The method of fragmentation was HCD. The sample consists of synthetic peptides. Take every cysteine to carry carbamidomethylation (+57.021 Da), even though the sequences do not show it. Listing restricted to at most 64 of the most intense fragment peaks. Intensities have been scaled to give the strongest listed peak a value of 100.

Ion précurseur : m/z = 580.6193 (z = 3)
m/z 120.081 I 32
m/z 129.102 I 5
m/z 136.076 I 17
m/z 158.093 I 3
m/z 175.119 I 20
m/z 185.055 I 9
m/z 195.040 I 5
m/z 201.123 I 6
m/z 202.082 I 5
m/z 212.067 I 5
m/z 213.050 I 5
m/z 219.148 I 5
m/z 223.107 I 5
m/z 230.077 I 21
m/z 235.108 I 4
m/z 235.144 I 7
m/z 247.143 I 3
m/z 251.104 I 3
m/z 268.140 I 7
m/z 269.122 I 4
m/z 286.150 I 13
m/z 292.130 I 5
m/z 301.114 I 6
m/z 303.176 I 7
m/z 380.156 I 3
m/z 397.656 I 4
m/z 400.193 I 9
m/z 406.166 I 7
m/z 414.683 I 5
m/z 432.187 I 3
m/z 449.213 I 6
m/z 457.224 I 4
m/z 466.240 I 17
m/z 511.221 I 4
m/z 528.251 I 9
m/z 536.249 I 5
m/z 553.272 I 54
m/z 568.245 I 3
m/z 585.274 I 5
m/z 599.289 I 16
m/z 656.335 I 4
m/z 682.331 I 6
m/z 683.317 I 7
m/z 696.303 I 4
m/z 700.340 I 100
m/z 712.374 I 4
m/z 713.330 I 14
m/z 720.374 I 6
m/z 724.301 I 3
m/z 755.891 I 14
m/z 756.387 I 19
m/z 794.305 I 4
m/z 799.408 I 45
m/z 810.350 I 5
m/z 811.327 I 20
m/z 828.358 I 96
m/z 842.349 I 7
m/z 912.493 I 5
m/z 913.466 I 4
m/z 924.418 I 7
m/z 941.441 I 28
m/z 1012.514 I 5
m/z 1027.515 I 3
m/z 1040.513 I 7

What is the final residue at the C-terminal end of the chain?
R (arginine).

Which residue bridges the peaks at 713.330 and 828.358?
The distance between the peaks is 115.028, which fits the residue mass of aspartate (D), 115.027.

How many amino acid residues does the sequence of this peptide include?
Peptide length = 14 residues.

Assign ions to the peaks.
175.119: y1, 303.176: y2, 466.240: y3, 553.272: y4, 700.340: y5, 799.408: y6, 912.493: y7, 1027.515: y8, 720.374: y11 2+, 755.891: y12 2+, 230.077: b2, 301.114: b3, 585.274: b5, 713.330: b6, 828.358: b7, 414.683: b7 2+, 941.441: b8, 1040.513: b9, 158.093: y1-NH3, 286.150: y2-NH3, 449.213: y3-NH3, 536.249: y4-NH3, 682.331: y5-H2O, 683.317: y5-NH3, 212.067: b2-H2O, 213.050: b2-NH3, 568.245: b5-NH3, 696.303: b6-NH3, 810.350: b7-H2O, 811.327: b7-NH3, 406.166: b7-NH3 2+, 924.418: b8-NH3, 202.082: a2, 1012.514: a9, 219.148: internal VF-CO, 223.107: internal SY-CO, 235.108: internal FS, 247.143: internal VF, 251.104: internal SY, 292.130: internal YQ, 400.193: internal RQD, 528.251: internal QRQD, 120.081: imm(F), 136.076: imm(Y), 756.387: y12 2+ M+1

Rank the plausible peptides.
DNAQRQDIVFSYQR (99%)